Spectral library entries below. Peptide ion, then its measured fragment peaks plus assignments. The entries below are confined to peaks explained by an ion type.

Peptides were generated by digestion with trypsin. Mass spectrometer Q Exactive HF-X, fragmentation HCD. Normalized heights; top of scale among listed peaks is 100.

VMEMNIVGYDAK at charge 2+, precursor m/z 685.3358
102.057 4 imm E
104.054 29 imm M
129.104 17 y1-H2O
130.088 10 y1-NH3
136.077 8 imm Y
147.115 25 y1
185.167 8 internal IV-CO
200.142 12 y2-H2O
203.124 100 a2
213.163 10 internal IV
218.099 3 internal MN-CO
218.152 20 y2
228.137 12 internal NI
231.119 44 b2
233.097 8 internal ME-CO
243.083 3 internal ME-H2O
246.094 51 internal MN
261.093 18 internal ME
327.208 5 internal NIV
333.181 16 y3
336.123 4 internal GYD
342.154 5 b3-H2O
357.127 9 internal EMN-H2O
359.179 23 internal MNI
360.162 26 b3
375.137 9 internal EMN
392.134 3 internal MEM
407.161 4 internal GYDA
435.192 3 internal VGYD
488.227 5 internal EMNI
496.250 9 y4
553.268 51 y5
588.223 3 b5-NH3
605.250 3 b5
652.337 54 y6
718.337 4 b6
765.422 17 y7
879.467 24 y8
1010.510 22 y9
1121.550 6 y10-H2O
1139.553 37 y10
1270.592 6 y11
Confidence: confident, 99%